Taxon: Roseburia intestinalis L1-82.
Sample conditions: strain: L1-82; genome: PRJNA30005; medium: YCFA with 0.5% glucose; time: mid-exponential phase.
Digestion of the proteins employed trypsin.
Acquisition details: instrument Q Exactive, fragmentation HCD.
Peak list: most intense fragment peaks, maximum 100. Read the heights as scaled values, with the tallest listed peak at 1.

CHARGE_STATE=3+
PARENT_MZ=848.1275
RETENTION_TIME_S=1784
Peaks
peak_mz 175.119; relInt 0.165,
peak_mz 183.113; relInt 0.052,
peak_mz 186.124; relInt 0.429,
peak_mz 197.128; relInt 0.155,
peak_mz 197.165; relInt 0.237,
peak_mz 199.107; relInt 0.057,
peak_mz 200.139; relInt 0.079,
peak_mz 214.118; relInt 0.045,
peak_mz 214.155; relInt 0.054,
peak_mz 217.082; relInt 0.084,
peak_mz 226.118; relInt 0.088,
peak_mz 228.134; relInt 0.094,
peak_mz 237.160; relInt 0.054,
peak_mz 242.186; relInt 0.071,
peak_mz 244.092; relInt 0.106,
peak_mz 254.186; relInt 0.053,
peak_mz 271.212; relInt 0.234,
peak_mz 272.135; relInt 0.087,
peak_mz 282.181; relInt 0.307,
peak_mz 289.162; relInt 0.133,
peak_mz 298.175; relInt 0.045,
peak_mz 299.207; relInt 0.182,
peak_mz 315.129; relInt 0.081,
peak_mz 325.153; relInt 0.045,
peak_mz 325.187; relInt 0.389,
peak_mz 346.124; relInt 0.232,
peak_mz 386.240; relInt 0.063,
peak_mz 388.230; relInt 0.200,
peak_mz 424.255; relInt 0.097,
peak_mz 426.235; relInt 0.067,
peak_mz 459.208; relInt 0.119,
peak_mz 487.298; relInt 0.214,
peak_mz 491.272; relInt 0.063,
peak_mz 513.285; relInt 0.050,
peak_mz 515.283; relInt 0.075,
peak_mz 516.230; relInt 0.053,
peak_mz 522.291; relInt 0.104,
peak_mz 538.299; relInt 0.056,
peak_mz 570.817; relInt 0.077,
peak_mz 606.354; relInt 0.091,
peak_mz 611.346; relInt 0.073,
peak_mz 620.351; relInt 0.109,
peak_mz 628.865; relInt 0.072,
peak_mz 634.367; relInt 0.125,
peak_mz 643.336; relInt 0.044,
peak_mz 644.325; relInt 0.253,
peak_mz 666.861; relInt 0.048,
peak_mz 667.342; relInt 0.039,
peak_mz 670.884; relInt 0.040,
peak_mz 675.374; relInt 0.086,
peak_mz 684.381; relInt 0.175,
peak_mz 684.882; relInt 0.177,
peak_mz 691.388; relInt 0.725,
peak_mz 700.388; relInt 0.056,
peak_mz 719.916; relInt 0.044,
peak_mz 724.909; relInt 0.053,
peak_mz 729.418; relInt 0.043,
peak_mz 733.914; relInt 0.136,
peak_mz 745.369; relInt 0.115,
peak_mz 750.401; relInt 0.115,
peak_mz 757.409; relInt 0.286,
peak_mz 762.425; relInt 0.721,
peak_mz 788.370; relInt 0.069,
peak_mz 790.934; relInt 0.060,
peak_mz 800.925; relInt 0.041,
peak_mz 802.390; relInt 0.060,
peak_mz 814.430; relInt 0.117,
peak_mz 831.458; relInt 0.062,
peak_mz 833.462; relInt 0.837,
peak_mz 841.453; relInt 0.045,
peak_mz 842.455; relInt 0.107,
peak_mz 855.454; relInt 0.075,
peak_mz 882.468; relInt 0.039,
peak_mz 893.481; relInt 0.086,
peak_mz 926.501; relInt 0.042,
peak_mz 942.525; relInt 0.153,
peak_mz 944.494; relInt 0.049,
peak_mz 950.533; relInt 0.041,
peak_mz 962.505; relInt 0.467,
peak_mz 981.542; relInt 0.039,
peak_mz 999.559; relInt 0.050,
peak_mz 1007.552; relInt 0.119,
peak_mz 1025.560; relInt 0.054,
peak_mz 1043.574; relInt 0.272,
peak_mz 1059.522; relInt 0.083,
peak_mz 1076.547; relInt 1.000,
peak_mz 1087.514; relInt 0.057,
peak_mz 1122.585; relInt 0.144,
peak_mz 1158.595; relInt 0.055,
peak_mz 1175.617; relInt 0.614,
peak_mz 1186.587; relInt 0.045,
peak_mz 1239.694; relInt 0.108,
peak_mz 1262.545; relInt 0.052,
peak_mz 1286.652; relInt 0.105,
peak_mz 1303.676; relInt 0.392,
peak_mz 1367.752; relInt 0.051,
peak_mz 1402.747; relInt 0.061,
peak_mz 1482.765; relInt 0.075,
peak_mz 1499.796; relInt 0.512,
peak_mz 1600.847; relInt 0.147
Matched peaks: 175.119 [y1], 289.162 [y2], 388.230 [y3], 487.298 [y4], 634.367 [y5], 691.388 [y6], 762.425 [y7], 833.462 [y8], 962.505 [y9], 1076.547 [y10], 1175.617 [y11], 1303.676 [y12], 1402.747 [y13], 1499.796 [y14], 750.401 [y14^2], 1600.847 [y15], 800.925 [y15^2], 893.481 [y17^2], 1122.585 [y21^2], 186.124 [b1], 299.207 [b2], 386.240 [b3], 515.283 [b4], 644.325 [b5], 757.409 [b6], 814.430 [b7], 942.525 [b8], 1043.574 [b9], 522.291 [b9^2], 570.817 [b10^2], 1239.694 [b11], 620.351 [b11^2], 1367.752 [b12], 684.381 [b12^2], 733.914 [b13^2], 790.934 [b14^2], 855.454 [b15^2], 926.501 [b17^2], 272.135 [y2-17], 944.494 [y9-18], 1059.522 [y10-17], 1158.595 [y11-17], 1286.652 [y12-17], 643.336 [y12-18^2], 1482.765 [y14-17], 282.181 [b2-17], 1025.560 [b9-18], 513.285 [b9-18^2], 611.346 [b11-18^2], 675.374 [b12-18^2], 724.909 [b13-18^2], 882.468 [b16-17^2], 271.212 [a2], 729.418 [a6], 842.455 [parent-17^3], 197.128 [int. PV], 199.107 [int. TP], 200.139 [int. VQ-28], 214.118 [int. VN], 217.082 [int. SE], 228.134 [int. VQ], 244.092 [int. NE], 298.175 [int. TPV], 315.129 [int. NEA], 325.187 [int. PVQ], 346.124 [int. SEE], 424.255 [int. PVQV], 426.235 [int. TPVQ], 459.208 [int. ISEE], 538.299 [int. PVQVN], 667.342 [int. PVQVNE], 684.882 [b12^2 13C]
Hits:
1. (cam)-KISEEIGKTPVQVNEAAGFVVNR, probability 0.65
2. K(cam)ISEEIGKTPVQVNEAAGFVVNR, probability 0.25
Observed mass: 2541.361 Da